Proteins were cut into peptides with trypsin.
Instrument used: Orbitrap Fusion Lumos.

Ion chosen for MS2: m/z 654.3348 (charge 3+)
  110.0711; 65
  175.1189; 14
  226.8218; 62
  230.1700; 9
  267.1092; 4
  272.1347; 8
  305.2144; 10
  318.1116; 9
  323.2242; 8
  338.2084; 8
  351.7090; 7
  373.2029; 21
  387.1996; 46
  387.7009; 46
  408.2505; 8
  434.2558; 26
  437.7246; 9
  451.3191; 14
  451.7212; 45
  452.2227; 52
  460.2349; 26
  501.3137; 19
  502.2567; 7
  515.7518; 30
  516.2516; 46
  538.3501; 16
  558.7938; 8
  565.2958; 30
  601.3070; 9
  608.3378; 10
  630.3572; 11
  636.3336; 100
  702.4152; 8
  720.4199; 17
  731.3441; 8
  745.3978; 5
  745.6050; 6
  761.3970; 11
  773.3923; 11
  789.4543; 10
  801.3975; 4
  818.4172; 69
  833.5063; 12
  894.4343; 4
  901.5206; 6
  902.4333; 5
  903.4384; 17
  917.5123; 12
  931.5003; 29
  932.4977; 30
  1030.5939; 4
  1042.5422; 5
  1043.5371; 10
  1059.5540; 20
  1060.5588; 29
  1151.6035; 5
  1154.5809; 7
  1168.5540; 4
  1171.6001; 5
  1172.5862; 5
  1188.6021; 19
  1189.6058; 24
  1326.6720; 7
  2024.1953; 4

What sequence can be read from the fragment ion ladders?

The 3+ precursor at m/z 654.3348 corresponds to a neutral mass of 1959.983 Da.

Stepping through the y ions from the C-terminus, beginning from water plus a proton (19.018):
y1 175.1189: +156.1011 = R
y? 501.3137: +326.1948 = a stretch of undetermined residues
y? 630.3572: +129.0435 = E
y? 761.3970: +131.0398 = M
y? 818.4172: +57.0202 = G
y? 931.5003: +113.0831 = L/I
y? 1059.5540: +128.0537 = Q
y? 1188.6021: +129.0481 = possibly E
Taking the last y ion from MH+ leaves 772.39 = a stretch of undetermined residues

b ladder (N-terminus first), start = proton (1.007):
b1 434.2558: +433.2485 = E with the terminal +304.21
b2 565.2958: +131.0400 = M
b3 636.3336: +71.0378 = A
b4 773.3923: +137.0587 = H
b5 902.4333: +129.0410 = possibly E

These singly charged ions give only part of the sequence: [TMTpro]-EMAH(129.0410 Da)QLGME(326.1948 Da)R. L is written for L/I.

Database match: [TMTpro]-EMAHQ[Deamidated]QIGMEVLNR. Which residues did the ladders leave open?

129.0410: Q[Deamidated], 129.043 by calculation
326.1948: VLN, 326.195 by calculation
The whole peptide comes to 1959.983 Da, against 1959.983 measured.

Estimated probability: 0.99
Peak assignments:
175.1189: y1 +R
501.3137: y4 +VLN
630.3572: y5 +E
761.3970: y6 +M
818.4172: y7 +G
931.5003: y8 +I
1059.5540: y9 +Q
1188.6021: y10 +Q[Deamidated]
434.2558: b1 +[TMTpro]-E
565.2958: b2 +M
636.3336: b3 +A
773.3923: b4 +H
387.1996: b4++
902.4333: b5 +Q[Deamidated]
451.7212: b5++
515.7518: b6++ +Q
272.1347: y2-NH3
801.3975: y7-NH3
1042.5422: y9-NH3
608.3378: a3
745.3978: a4
267.1092: int HQ[Deamidated]
318.1116: int GME
110.0711: imm H
305.2144: whole tag
387.7009: b4++ M+1
452.2227: b5++ M+1
932.4977: y8 M+1
1189.6058: y10 M+1